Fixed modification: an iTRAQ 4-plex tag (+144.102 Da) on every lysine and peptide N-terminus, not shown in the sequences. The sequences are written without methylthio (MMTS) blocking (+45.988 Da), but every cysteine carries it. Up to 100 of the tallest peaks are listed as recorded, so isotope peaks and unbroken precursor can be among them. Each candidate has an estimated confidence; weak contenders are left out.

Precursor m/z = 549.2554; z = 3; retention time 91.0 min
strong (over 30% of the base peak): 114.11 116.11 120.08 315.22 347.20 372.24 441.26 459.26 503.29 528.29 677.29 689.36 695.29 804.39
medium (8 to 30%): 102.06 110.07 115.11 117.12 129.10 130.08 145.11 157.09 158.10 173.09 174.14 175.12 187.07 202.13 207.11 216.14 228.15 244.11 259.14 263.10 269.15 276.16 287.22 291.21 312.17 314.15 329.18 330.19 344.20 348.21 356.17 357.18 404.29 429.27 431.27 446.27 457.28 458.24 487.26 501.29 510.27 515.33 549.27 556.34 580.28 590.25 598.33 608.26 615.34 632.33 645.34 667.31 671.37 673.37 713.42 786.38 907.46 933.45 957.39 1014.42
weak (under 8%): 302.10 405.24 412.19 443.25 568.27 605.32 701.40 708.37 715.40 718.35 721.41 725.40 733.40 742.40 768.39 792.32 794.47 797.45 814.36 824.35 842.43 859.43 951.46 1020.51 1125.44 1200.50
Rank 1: GLGSCSFDGEGVATR
Match confidence: near certain
Other possibilities: none close
Modifications: only the fixed ones; Matched intensity: 63%; Cleavages seen: 14 of 14; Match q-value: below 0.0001; Protein: Metalloprotease PmbA (DN052_04650, A0A2W1KSM5); Taxon: Acidithiobacillus ferrooxidans; Observed mass: 1644.744 Da
Peak assignments:
E immonium: 102.06
reporter: 114.11
reporter: 115.11
reporter: 116.11
reporter: 117.12
F immonium: 120.08
cleaved tag: 145.11
a(1): 174.14
y(1): 175.12
b(1): 202.13
y(2)-17: 259.14
internal FD: 263.10
y(2): 276.16
a(2): 287.22
b(2): 315.22
internal GVAT: 329.18
y(3): 347.20
b(3): 372.24
a(4): 431.27
b(4)-18: 441.26
y(4): 446.27
b(4): 459.26
y(5): 503.29
b(5)-18: 590.25
b(5): 608.26
y(6): 632.33
a(6): 667.31
b(6)-18: 677.29
y(7): 689.36
b(6): 695.29
y(8)-18: 786.38
y(8): 804.39
b(7)-18: 824.35
y(9)-18: 933.45
y(9): 951.46
b(8): 957.39
b(9): 1014.42
b(10)-18: 1125.44
b(11): 1200.50

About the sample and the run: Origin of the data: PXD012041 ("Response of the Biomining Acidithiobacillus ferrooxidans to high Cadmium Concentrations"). Biological source: Acidithiobacillus ferrooxidans ATCC 53993. Recorded for this sample: strain: ATCC 53993; material: cells; itraq mix: control (114), adapted to 100 mM CdSO4 (115), 60 min shock in 75 mM CdSO4 (116). The peptides come from proteins digested with trypsin. The instrument was TripleTOF 5600.